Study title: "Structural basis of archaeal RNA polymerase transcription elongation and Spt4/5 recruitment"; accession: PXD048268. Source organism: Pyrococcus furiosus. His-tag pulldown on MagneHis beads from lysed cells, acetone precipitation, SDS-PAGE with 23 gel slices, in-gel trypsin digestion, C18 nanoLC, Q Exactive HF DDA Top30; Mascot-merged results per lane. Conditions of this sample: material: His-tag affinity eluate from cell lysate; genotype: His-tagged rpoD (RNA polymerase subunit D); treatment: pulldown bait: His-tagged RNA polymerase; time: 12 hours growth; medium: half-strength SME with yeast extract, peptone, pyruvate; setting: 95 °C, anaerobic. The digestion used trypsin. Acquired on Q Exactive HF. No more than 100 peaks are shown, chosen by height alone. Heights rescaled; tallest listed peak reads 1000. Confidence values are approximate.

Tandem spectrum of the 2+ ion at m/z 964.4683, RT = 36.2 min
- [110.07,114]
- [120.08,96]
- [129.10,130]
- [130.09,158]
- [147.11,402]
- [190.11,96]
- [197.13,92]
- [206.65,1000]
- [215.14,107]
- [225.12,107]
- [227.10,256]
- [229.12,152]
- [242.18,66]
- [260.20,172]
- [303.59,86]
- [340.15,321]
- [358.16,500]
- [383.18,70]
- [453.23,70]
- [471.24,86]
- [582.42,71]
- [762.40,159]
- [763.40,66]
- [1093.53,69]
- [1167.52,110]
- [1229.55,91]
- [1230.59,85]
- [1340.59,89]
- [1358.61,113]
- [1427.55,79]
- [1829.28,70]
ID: EIDLVEHSENPEEFIK
Confidence in the match: 90%
Modified residues: none; Elemental formula: C85H130N20O31; Theoretical neutral mass: 1926.9211 Da; Precursor mass error: +0.5 ppm; Matched intensity: 64%; Bonds covered: 7 of 15; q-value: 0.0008; Source protein: Probable transcription termination protein NusA (nusA, Q8U0M7); Location: 66-81; Species: Pyrococcus furiosus; Measured neutral mass: 1926.922 Da
Explained peaks:
147.11  y1
260.20  y2
762.40  y6
1229.55  y10
1358.61  y11
358.16  b3
471.24  b4
129.10  y1-H2O
130.09  y1-NH3
242.18  y2-H2O
1340.59  y11-H2O
225.12  b2-H2O
340.15  b3-H2O
453.23  b4-H2O
215.14  a2
227.10  int PE
229.12  int ID
110.07  imm(H)
120.08  imm(F)
763.40  y6 isotope